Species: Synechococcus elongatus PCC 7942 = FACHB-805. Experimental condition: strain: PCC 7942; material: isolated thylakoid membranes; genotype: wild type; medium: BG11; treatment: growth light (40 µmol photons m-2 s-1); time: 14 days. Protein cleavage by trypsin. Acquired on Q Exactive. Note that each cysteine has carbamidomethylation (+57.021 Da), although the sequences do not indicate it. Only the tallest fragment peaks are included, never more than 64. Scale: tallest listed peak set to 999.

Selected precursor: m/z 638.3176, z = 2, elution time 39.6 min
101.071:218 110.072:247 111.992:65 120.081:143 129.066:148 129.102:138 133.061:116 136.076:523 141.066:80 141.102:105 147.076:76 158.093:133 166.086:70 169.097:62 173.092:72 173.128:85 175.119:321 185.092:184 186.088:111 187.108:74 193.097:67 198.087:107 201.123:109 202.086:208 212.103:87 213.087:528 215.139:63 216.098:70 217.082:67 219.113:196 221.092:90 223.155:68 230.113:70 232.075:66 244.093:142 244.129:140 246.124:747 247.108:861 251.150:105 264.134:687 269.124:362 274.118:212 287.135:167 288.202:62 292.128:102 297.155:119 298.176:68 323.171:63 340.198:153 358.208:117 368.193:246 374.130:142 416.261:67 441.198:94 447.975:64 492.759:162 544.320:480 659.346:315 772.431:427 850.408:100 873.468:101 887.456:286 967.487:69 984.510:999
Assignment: QYPDIDQQIR
Reliability: 99%
Runners-up: none found
Modified residues: none
Theoretical neutral mass: 1274.6255 Da
Precursor mass error: -3.8 ppm
Protein: Transcriptional regulator, GntR family (Synpcc7942_0090, Q31S47)
Location: 95-104
Taxon: Synechococcus elongatus
Measured neutral mass: 1274.621 Da
Order not fixed by the main ion series: Q1-Y2
Assigned peaks: 101.071 is a1, 136.076 is imm. Y, 158.093 is y1-NH3, 175.119 is y1, 185.092 is PD-CO internal, 213.087 is PD internal, 216.098 is DQ-CO internal, 244.093 is DQ internal, 264.134 is a2, 274.118 is b2-H2O, 288.202 is y2, 292.128 is b2, 416.261 is y3, 441.198 is PDID internal, 492.759 is y8^2, 544.320 is y4, 659.346 is y5, 772.431 is y6, 887.456 is y7, 967.487 is y8-NH3, 984.510 is y8